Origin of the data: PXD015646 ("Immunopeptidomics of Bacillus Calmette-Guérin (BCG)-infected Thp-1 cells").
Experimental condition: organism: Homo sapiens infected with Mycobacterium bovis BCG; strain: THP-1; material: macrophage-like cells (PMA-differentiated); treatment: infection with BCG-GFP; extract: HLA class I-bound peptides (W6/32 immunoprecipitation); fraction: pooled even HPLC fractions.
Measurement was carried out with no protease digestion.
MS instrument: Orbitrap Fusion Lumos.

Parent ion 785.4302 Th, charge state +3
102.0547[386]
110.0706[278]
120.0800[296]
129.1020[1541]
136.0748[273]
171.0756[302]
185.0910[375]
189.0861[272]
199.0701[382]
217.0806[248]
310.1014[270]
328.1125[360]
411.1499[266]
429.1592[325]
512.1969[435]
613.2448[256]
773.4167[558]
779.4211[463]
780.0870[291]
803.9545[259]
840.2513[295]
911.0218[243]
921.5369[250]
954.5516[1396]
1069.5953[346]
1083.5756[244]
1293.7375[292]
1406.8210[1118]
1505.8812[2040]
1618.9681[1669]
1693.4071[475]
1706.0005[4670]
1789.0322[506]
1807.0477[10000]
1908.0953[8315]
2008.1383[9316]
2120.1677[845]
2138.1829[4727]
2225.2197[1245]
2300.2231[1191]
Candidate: ESETTTSLVLERSLNRVHLLG
P(correct): 0.99
Other possibilities: none found
Precursor mass error: +3.7 ppm | Share of listed intensity explained: 70% | Stretches of unproven order: E3-T4, E11-L19, L20-G21
Identified fragments:
| m/z | ion |
|---|---|
| 102.05 | a1 |
| 110.07 | imm H |
| 189.09 | a2 |
| 199.07 | b2-H2O |
| 217.08 | b2 |
| 328.11 | b3-H2O |
| 429.16 | b4-H2O |
| 779.42 | precursor-H2O 3+ |
| 954.55 | y17 2+ |
| 1069.60 | y19 2+ |
| 1083.58 | b19 2+ |
| 1293.74 | y11 |
| 1406.82 | y12 |
| 1505.88 | y13 |
| 1618.97 | y14 |
| 1706.00 | y15 |
| 1789.03 | y16-H2O |
| 1807.05 | y16 |
| 1908.10 | y17 |
| 2120.17 | y19-H2O |
| 2138.18 | y19 |
| 2225.22 | y20 |